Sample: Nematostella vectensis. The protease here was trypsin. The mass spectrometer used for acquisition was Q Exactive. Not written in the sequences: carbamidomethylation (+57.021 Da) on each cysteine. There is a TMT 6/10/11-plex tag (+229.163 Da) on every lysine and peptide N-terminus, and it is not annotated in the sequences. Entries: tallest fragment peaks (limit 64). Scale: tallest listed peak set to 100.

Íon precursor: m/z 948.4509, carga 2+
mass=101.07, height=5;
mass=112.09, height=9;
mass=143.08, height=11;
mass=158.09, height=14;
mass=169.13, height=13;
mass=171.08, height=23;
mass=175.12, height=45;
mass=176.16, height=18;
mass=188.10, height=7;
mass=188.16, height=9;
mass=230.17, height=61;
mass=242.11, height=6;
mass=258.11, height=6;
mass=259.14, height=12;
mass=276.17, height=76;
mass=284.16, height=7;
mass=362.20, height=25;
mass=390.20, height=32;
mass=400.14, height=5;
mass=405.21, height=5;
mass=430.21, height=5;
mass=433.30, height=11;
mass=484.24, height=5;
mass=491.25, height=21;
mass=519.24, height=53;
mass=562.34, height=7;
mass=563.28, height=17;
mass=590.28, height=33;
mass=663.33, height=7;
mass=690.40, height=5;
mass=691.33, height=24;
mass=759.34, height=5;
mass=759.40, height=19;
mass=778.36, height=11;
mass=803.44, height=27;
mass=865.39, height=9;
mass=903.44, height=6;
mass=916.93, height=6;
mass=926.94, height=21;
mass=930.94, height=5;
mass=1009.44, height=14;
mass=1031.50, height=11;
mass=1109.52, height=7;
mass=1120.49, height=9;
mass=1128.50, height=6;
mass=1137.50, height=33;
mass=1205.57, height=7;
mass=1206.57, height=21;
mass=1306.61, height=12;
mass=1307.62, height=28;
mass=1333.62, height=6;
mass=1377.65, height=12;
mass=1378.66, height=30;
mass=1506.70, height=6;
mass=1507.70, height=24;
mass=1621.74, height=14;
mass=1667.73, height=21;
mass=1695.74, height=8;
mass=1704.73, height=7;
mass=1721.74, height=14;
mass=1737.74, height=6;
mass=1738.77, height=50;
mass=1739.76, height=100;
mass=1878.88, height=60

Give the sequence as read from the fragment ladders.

Precursor m/z 948.4509 at 2+ works out to 1894.887 Da neutral mass.

y series (read from the C-terminus; start 19.018, water plus a proton):
y1 175.12: +156.10 = R
y2 276.17: +101.05 = T
y3 405.21: +129.04 = E
y5 563.28: +158.07 = a gap (could be A + S, or G + T, in either order)
y7 759.40: +196.12 = a gap (could be P + V, in either order)
y(n) 1031.50: +272.10 = an unresolved gap
y(n) 1205.57: +174.07 = maybe S + S
y(n) 1306.61: +101.04 = T
y(n) 1377.65: +71.04 = A
y(n) 1506.70: +129.05 = E
Subtract the last y ion from the whole peptide (MH+): 389.19 = C(+57.02) with the terminal +229.16

b-ion ladder, read starting at the N-terminus, from a single proton (1.007):
b1 390.20: +389.19 = C(+57.02) with the terminal +229.16
b2 519.24: +129.04 = E
b3 590.28: +71.04 = A
b4 691.33: +101.05 = T
b5 778.36: +87.03 = S
b6 865.39: +87.03 = S
b8 1009.44: +144.05 = a gap (could be G + S, in either order)
b9 1137.50: +128.06 = Q
b11 1333.62: +196.12 = a gap (could be P + V, in either order)

Result: CEATSS(144.05 Da)Q(196.12 Da)(158.07 Da)ETR, incomplete where a mass is shown.

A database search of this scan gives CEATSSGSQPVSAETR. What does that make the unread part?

- GS: calculated 144.053, observed 144.05
- PV: calculated 196.121, observed 196.12
- SA: calculated 158.069, observed 158.07
Peptide mass: 1894.889 Da (calculated).

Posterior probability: 99%
Identified fragments: y1 at 175.12; y2 at 276.17; y3 at 405.21; y5 at 563.28; y7 at 759.40; y10 at 1031.50; y12 at 1205.57; y13 at 1306.61; y14 at 1377.65; y15 at 1506.70; b1 at 390.20; b2 at 519.24; b3 at 590.28; b4 at 691.33; b5 at 778.36; b6 at 865.39; b8 at 1009.44; b9 at 1137.50; b11 at 1333.62; y1-NH3 at 158.09; y2-NH3 at 259.14; a1 at 362.20; a2 at 491.25; a4 at 663.33; int. PVS at 284.16; int. PVSAE at 484.24; imm(Q) at 101.07; imm(R-NH3) at 112.09; whole tag at 230.17